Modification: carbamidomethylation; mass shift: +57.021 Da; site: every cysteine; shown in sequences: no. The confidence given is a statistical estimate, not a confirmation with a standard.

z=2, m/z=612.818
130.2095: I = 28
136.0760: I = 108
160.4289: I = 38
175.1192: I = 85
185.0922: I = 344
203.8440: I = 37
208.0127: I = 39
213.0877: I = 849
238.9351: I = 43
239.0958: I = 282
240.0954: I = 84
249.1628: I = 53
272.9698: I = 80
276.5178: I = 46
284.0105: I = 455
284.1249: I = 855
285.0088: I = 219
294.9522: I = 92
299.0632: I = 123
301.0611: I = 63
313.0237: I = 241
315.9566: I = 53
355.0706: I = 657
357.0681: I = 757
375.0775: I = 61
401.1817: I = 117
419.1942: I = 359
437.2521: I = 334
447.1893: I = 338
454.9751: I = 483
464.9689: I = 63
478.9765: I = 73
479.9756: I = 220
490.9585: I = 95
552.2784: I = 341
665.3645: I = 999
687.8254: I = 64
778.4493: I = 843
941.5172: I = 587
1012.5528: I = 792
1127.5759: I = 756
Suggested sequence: PDAYILDVYR
Certainty: almost certain
Chemical formula: C57H85N13O17 | Theoretical neutral mass: 1223.6186 Da | Explained intensity: 62% | Cleavages seen: 8 of 9 | Observed mass: 1223.621 Da | Order taken from the database: V8-Y9
Matched peaks:
| m/z | ion |
|---|---|
| 175.1192 | y1 |
| 437.2521 | y3 |
| 552.2784 | y4 |
| 665.3645 | y5 |
| 778.4493 | y6 |
| 941.5172 | y7 |
| 1012.5528 | y8 |
| 1127.5759 | y9 |
| 213.0877 | b2 |
| 284.1249 | b3 |
| 447.1893 | b4 |
| 185.0922 | a2 |
| 419.1942 | a4 |
| 136.0760 | imm Y |

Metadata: Material from Homo sapiens was analysed. Fragmentation by HCD.